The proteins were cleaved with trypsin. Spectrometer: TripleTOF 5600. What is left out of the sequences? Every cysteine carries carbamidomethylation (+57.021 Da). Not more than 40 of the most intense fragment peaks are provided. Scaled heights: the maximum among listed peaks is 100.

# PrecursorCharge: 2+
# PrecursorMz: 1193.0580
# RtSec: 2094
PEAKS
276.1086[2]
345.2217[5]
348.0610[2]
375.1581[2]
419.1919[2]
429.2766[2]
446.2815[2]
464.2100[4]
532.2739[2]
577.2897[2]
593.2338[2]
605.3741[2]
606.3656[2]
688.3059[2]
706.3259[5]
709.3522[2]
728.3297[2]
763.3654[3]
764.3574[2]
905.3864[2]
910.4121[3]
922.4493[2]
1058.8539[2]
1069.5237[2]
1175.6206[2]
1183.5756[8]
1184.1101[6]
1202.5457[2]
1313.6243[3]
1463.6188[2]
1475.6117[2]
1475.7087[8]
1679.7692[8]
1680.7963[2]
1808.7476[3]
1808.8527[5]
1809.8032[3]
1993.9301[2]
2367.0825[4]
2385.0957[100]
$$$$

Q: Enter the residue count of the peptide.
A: 20 residues in total.

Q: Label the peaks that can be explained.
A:
345.22 y3+
375.16 b3-H2O+
464.21 b4+
577.29 b5+
605.37 y5+
706.33 b6+
763.37 b7+
910.41 b8+
922.45 y8+
1069.52 y9+
1183.58 y10+
1202.55 b10+
1463.62 b12+
1475.71 y12+
1679.77 y14+
2385.10 prec+

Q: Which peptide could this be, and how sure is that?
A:
#1 YTQALEGFYENFDSDFIGIR (99%)

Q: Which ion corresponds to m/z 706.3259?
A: m/z 706.3259 represents b6+, namely the first 6 residues (YTQALE), charge 1+.